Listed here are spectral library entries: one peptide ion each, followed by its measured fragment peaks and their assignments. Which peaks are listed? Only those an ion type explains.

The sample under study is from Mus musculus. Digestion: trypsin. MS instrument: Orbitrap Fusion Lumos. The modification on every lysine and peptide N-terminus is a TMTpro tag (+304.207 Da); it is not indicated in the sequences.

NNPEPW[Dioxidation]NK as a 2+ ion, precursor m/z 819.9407
305.214 255 cleaved tag
391.263 49 a1
419.257 334 b1
430.172 49 internal PW[Dioxidation]N
451.320 183 y1
505.305 198 a2
533.300 591 b2
565.363 127 y2
630.354 77 b3
731.400 176 a4
742.369 62 b4-NH3
759.396 451 b4
766.406 164 y3-NH3
783.432 47 y3
880.484 999 y4
991.517 54 y5-H2O
1089.563 57 y6-NH3
1106.579 348 y6
1220.622 70 y7
Estimated probability: 90%